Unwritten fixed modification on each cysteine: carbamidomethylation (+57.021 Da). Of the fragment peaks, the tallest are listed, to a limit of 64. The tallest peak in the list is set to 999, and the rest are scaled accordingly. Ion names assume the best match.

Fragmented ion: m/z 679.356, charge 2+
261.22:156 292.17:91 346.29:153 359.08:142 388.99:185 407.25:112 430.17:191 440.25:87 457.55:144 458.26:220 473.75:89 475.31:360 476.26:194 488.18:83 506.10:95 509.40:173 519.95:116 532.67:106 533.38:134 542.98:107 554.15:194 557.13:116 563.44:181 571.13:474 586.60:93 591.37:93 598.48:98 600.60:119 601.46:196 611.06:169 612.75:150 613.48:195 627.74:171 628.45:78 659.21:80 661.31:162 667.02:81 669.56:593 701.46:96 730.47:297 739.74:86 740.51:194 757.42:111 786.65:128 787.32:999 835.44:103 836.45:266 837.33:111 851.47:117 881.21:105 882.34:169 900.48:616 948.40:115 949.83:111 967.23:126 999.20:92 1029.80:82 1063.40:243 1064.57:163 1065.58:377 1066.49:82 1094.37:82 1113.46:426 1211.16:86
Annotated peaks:
601.46,y5
730.47,y6 +E
787.32,y7 +G
900.48,y8 +I
1113.46,y10 +NV
359.08,b3 +IMN
458.26,b4 +V
571.13,b5 +I
628.45,b6 +G
757.42,b7 +E
440.25,b4-18
836.45,b8-18
1065.58,b10-17
430.17,a4
837.33,b8-18 M+1
1066.49,b10-17 M+1
Interpretation: IMNVIGEPIDEK
Match probability: 0.99
Formula: C59H100N14O20S
Calculated monoisotopic mass: 1356.6959 Da

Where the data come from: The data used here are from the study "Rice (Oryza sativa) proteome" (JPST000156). This sample is of Oryza sativa origin. The sample: material: undifferentiated cultured cells; extract: tryptic digest; fraction: SCX fraction 1. Digestion enzyme: trypsin. Tandem mass spectra were obtained on LTQ Orbitrap. Low-resolution MS/MS; allow 0.5 m/z on fragment masses.